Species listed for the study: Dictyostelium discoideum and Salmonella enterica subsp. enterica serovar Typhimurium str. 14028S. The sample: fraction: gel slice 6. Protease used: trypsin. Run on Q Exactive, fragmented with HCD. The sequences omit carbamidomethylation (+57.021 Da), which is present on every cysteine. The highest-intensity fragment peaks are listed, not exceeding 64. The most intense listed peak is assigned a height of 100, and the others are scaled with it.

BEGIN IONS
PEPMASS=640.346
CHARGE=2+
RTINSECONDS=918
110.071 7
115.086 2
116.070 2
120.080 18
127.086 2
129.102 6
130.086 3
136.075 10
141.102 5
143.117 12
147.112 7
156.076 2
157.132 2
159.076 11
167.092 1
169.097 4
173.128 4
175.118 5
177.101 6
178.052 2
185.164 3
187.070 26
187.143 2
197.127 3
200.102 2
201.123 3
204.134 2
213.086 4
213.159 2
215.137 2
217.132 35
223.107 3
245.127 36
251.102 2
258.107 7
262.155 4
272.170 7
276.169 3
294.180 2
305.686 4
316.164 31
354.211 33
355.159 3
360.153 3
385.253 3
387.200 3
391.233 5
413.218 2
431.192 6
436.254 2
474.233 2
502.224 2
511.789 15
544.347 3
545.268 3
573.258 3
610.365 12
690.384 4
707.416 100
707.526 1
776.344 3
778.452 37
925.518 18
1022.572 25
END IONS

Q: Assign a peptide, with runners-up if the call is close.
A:
- DAAPFAPPQLPR | 99%

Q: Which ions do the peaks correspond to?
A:
y6 707.416
y7 778.452
internal PF 245.127
internal PF-CO 217.132
y6++ 354.211
internal APF 316.164
b2 187.070
y9 1022.572
y8 925.518
Imm-F 120.080
y9++ 511.789
y5 610.365
a2 159.076
y2 272.170
b3 258.107
y1 175.118
internal AP-CO 141.102
internal AP 169.097
y6-NH3 690.384
b4 355.159
b6 573.258
internal AAPF 387.200
y3 385.253
a6 545.268
b5 502.224
a5 474.233
internal PFAP 413.218
internal PPQL 436.254

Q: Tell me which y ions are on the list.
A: y1, y2, y3, y5, y6, y7, y8 and y9.

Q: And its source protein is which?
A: KRR1 small subunit processome component homolog (krr1, Q54UU6, Dictyostelium discoideum), residues 265 to 276.

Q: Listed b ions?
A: b2, b3, b4, b5 and b6.

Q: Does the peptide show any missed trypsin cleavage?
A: The peptide contains none.